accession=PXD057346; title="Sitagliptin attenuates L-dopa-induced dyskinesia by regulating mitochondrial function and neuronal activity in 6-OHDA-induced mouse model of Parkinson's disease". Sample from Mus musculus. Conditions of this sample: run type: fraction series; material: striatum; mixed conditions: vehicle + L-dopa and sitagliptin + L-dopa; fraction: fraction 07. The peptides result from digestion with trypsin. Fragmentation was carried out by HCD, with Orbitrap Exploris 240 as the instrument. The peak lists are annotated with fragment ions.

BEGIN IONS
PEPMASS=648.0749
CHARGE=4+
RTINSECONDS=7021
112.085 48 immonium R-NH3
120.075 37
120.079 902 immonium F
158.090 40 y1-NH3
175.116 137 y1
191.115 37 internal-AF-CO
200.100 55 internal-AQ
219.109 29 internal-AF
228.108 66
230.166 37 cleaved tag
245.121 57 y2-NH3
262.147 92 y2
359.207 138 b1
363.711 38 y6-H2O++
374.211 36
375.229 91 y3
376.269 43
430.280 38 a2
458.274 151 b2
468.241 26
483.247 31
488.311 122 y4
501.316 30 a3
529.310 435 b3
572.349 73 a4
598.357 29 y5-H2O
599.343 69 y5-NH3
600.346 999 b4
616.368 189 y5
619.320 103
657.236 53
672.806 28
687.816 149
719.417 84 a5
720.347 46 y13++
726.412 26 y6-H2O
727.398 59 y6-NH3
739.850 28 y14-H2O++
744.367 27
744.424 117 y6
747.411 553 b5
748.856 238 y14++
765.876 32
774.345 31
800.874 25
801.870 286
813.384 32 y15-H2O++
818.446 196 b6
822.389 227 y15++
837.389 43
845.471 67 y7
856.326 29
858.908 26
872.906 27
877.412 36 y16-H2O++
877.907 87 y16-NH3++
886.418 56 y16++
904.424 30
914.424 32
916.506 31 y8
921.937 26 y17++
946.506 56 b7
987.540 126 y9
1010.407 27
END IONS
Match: [+229.1629]-EVAAFAQFGSDLDAATQQLLSR plus a sodium ion in place of a proton (+21.982 Da), site not determined
Match probability: 90%
Protein's organism: Mus musculus; Neutral mass: 2588.270 Da